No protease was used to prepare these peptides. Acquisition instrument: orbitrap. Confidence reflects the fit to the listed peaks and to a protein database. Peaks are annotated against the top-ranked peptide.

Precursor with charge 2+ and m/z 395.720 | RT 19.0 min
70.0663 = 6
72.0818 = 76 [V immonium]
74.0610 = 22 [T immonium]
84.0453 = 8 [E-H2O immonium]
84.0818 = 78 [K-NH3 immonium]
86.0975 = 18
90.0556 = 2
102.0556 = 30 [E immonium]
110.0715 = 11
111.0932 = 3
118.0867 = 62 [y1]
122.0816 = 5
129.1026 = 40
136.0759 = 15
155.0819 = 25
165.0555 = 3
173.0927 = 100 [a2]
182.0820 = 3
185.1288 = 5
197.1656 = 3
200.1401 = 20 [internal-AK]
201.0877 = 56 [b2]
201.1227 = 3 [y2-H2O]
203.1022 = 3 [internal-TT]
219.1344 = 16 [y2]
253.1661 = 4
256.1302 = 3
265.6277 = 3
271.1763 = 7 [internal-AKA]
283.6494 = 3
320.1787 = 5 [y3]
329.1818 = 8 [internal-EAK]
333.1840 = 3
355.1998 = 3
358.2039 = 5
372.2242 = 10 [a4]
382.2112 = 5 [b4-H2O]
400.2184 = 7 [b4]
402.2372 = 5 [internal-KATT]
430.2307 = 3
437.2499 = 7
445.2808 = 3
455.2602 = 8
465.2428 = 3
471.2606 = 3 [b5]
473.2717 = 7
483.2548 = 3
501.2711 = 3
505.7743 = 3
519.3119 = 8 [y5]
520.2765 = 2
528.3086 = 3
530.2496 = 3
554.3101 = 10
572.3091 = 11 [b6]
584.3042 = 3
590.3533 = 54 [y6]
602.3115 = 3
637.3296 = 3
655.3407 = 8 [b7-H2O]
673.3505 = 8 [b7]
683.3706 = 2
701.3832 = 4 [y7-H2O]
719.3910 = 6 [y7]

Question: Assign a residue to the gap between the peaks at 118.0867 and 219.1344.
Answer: A residue mass of 101.0477, that of threonine (T), matches the observed gap of 101.0477.

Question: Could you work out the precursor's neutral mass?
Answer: Result 789.425 Da; calc: (m/z − 1.00728) × 2.

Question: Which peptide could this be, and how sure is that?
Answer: AEAKATTV [99%]

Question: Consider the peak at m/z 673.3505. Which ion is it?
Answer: m/z 673.3505 is assigned as b7, that is, the first 7 residues (AEAKATT), charge 1+.

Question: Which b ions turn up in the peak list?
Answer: b2, b4, b5, b6 and b7.

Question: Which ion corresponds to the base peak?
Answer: The peak at m/z 173.0927 is assigned to a2, which represents the first 2 residues (AE), charge 1+, minus CO.